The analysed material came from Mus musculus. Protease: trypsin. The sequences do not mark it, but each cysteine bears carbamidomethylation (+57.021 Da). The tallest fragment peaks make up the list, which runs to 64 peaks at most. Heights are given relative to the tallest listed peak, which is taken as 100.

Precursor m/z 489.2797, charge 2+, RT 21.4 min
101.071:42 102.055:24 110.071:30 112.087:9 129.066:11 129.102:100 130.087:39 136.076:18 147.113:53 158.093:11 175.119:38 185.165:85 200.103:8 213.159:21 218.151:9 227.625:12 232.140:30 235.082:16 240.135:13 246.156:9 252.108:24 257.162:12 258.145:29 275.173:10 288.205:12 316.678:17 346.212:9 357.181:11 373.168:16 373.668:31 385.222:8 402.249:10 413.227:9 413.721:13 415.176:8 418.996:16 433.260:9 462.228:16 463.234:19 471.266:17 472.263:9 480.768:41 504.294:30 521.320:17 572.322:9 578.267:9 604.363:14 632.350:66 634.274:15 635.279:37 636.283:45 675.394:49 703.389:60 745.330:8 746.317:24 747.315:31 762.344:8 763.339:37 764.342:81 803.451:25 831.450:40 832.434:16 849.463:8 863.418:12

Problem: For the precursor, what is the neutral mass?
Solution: The expression (m/z − 1.00728) × 2 evaluates to 976.545 Da.

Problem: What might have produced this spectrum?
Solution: RLYAQAQK
Estimated confidence: very strong

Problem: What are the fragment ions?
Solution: immonium Q 101.071 | immonium R-NH3 112.087 | y1-H2O 129.102 | y1-NH3 130.087 | immonium Y 136.076 | y1 147.113 | y2-H2O 257.162 | y2-NH3 258.145 | y2 275.173 | b5^2+ 316.678 | y3 346.212 | b3 433.260 | parent-NH3^2+ 480.768 | b4 504.294 | b5 632.350 | a6 675.394 | b6 703.389 | a7 803.451 | b7 831.450

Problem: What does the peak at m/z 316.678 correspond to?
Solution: Peak at m/z 316.678, assigned b5^2+: the first 5 residues (RLYAQ), charge 2+.